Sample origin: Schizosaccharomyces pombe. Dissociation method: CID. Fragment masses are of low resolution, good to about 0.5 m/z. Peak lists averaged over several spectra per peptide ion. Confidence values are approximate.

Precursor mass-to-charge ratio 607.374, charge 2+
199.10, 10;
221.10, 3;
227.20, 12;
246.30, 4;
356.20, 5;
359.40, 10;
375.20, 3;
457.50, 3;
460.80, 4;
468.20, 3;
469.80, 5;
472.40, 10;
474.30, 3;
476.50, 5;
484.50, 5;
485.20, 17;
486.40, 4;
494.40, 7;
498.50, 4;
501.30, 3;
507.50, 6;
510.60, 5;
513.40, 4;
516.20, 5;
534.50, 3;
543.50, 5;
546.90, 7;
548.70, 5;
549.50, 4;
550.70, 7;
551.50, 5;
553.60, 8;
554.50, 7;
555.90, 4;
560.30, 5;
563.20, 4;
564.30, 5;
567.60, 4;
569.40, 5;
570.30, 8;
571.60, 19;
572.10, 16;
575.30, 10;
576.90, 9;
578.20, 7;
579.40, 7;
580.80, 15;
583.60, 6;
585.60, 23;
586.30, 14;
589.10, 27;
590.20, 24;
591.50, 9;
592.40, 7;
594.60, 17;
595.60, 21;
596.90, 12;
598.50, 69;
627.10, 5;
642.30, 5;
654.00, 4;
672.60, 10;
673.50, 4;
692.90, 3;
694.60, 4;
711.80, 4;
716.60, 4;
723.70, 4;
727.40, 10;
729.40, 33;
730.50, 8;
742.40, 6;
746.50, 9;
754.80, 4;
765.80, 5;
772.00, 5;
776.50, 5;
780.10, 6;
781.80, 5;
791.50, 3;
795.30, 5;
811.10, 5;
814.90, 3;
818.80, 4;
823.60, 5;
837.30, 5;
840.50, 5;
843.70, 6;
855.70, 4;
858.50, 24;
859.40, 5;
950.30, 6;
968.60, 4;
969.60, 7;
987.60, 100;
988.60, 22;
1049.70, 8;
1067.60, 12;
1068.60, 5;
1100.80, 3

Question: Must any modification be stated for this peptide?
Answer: No, nothing to report.

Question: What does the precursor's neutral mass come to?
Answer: 1212.733 Da, calculated as (m/z − 1.00728) × 2.

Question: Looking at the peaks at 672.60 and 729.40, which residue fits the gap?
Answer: The separation is 56.80, consistent with glycine (G) at residue mass 57.02.

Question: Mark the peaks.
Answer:
a2: 199.10
b2: 227.20
y2: 246.30
b3: 356.20
y3: 359.40
y4: 472.40
b4: 485.20
b4 iso1: 486.40
y5: 585.60
p-H2O++: 598.50
y6: 672.60
y6 iso1: 673.50
y7: 729.40
y7 iso1: 730.50
b7: 742.40
y8-H2O: 840.50
y8: 858.50
y8 iso1: 859.40
b9: 968.60
y9-H2O: 969.60
y9: 987.60
y9 iso1: 988.60
b10-H2O: 1049.70
b10: 1067.60
b10 iso1: 1068.60
y10: 1100.80

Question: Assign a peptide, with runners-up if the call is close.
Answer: {"LLEEGSIILVK": "99%"}